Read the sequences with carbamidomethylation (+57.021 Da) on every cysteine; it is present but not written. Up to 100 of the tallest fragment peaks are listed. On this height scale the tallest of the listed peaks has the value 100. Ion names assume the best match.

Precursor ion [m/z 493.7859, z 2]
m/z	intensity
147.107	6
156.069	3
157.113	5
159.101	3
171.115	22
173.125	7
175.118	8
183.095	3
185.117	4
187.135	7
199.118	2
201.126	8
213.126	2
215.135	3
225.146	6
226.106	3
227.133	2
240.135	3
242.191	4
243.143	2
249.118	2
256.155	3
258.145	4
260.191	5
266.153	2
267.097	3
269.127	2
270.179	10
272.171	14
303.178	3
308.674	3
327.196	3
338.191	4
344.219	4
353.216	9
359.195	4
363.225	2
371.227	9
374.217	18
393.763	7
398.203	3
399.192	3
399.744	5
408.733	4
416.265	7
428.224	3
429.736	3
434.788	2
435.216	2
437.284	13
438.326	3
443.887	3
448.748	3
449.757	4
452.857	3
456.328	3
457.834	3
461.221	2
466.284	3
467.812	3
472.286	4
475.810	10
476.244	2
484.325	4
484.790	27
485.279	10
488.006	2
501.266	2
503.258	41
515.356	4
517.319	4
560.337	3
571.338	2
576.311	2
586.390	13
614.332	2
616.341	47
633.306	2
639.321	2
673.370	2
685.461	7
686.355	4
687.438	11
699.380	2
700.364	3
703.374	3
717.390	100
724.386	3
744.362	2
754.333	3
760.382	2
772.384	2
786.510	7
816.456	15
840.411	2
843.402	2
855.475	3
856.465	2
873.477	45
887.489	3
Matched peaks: 175.12 y1 +R | 303.18 y2 +Q | 374.22 y3 +A | 503.26 y4 +E | 616.34 y5 +I | 308.67 y5++ | 717.39 y6 +T | 359.20 y6++ | 816.46 y7 +V | 408.73 y7++ | 873.48 y8 +G | 171.12 b2 +LG | 270.18 b3 +V | 371.23 b4 +T | 699.38 y6-H2O | 700.36 y6-NH3 | 855.48 y8-H2O | 353.22 b4-H2O | 485.28 parent-NH3++ | 240.14 internal GVT-H2O | 258.15 internal GVT
Suggested sequence: LGVTIEAQR
Match probability: 0.99
Monoisotopic mass: 985.5556 Da; Cleavages seen: 8 of 8; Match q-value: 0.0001; Measured neutral mass: 985.557 Da

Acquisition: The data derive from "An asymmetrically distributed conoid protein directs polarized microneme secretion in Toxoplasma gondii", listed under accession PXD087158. Species sampled: Toxoplasma gondii ME49. Biotinylated proteins enriched on streptavidin magnetic beads, separated by SDS-PAGE, in-gel reduced, alkylated and trypsin-digested; peptides analysed by LC-MS/MS on Orbitrap Astral and Orbitrap Eclipse. Recorded for this sample: extract: streptavidin enrichment of biotinylated proteins, in-gel tryptic digest. Digestion: trypsin.